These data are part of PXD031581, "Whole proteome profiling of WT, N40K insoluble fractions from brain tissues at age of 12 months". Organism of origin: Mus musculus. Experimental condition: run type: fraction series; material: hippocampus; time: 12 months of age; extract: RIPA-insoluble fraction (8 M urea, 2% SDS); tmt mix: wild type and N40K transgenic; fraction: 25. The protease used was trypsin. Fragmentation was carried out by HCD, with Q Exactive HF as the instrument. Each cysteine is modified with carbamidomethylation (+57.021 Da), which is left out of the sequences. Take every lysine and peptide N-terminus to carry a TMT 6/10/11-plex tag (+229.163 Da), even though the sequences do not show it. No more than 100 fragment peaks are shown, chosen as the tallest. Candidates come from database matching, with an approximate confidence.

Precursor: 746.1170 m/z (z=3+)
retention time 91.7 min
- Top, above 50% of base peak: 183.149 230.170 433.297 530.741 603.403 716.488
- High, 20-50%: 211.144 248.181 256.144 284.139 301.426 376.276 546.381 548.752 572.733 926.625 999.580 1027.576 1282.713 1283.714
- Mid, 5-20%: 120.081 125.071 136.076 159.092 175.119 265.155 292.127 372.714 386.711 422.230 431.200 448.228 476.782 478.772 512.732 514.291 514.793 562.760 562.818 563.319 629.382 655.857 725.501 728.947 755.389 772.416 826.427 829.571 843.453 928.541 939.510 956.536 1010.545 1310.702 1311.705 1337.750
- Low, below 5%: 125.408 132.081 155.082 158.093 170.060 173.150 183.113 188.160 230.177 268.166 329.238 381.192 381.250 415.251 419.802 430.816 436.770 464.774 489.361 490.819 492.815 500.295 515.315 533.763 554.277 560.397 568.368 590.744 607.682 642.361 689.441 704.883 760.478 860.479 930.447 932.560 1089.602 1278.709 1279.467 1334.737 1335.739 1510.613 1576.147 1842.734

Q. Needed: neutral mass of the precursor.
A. Take the m/z, subtract 1.00728, multiply what remains by 3, and you get 2235.329 Da.

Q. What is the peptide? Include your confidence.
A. ERQEALAPWPIIGLGK (0.99)

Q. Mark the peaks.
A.
| m/z | ion |
|---|---|
| 376.276 | y1 |
| 433.297 | y2 |
| 546.381 | y3 |
| 603.403 | y4 |
| 716.488 | y5 |
| 829.571 | y6 |
| 926.625 | y7 |
| 515.315 | b2 |
| 772.416 | b4 |
| 386.711 | b4²⁺ |
| 843.453 | b5 |
| 422.230 | b5²⁺ |
| 956.536 | b6 |
| 478.772 | b6²⁺ |
| 1027.576 | b7 |
| 514.291 | b7²⁺ |
| 562.818 | b8²⁺ |
| 1310.702 | b9 |
| 655.857 | b9²⁺ |
| 755.389 | b4-NH3 |
| 826.427 | b5-NH3 |
| 939.510 | b6-NH3 |
| 1010.545 | b7-NH3 |
| 928.541 | a6 |
| 999.580 | a7 |
| 1282.713 | a9 |
| 381.192 | internal-PWP |
| 381.250 | internal-PIIG |
| 159.092 | imm W |
| 230.170 | cleaved tag |
| 563.319 | b8²⁺ isotope |
| 1311.705 | b9 isotope |

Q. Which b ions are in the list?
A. b2, b4, b5, b6, b7, b8 and b9.

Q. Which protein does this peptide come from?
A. Transmembrane protein 245 (Tmem245, B1AZA5), residues 414 to 429.

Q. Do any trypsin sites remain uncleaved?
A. No cut occurred after R2, so the count is 1.